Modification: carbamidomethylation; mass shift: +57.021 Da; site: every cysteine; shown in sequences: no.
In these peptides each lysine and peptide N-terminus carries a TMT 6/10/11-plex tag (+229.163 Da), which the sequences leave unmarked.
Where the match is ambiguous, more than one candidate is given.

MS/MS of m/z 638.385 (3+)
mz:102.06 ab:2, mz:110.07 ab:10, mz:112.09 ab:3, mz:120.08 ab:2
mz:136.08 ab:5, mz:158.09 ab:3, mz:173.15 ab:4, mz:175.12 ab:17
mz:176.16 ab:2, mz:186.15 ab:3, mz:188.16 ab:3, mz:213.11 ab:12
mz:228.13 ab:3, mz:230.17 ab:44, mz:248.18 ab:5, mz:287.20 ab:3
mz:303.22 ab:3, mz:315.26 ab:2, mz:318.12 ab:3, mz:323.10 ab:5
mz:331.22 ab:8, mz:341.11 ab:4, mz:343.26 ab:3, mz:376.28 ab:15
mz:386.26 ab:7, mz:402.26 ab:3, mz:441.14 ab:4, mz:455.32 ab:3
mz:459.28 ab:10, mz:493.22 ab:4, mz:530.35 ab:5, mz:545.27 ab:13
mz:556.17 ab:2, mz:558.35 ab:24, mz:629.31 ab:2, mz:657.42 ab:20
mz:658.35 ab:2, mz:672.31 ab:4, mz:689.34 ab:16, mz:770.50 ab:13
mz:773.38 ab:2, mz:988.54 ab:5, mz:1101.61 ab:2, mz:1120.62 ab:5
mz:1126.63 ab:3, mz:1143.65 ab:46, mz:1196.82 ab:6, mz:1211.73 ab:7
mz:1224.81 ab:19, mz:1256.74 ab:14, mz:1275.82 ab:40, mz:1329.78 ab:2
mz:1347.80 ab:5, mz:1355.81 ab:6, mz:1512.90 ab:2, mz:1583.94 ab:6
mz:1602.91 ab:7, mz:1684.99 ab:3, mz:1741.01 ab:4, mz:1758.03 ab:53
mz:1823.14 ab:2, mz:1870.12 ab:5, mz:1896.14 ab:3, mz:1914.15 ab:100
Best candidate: TAGVVLPKPVGTCR
Probability: 99%
Cleavages seen: 9 of 13 | Protein: Glycylpeptide N-tetradecanoyltransferase 1 (NMT1, P30419) | Residues: 282-295
Matched peaks: 1143.65 y8, 230.17 cleaved tag, 558.35 b4, 657.42 b5, 1224.81 b8, 175.12 y1, 689.34 y6, 1256.74 y9, 770.50 b6, 459.28 b3, 331.22 b1, 1196.82 a8, 1355.81 y10, 530.35 a4, 672.31 y6-17, 493.22 y4, 1126.63 y8-17, 402.26 b2, 112.09 imm. R-17, 318.12 y2-17, 158.09 y1-17, 228.13 internal AGV, 303.22 a1

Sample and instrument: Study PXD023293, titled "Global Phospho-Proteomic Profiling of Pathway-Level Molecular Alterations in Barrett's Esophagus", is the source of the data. Derived from Homo sapiens. Experimental condition: material: esophageal biopsy; multiplexed: Barrett's esophagus, paired adjacent normal and non-Barrett's control biopsies. Enzyme: trypsin. Tandem mass spectra were obtained on Q Exactive HF-X. Processing: isotope clusters collapsed and converted to charge 1; other peaks left as measured.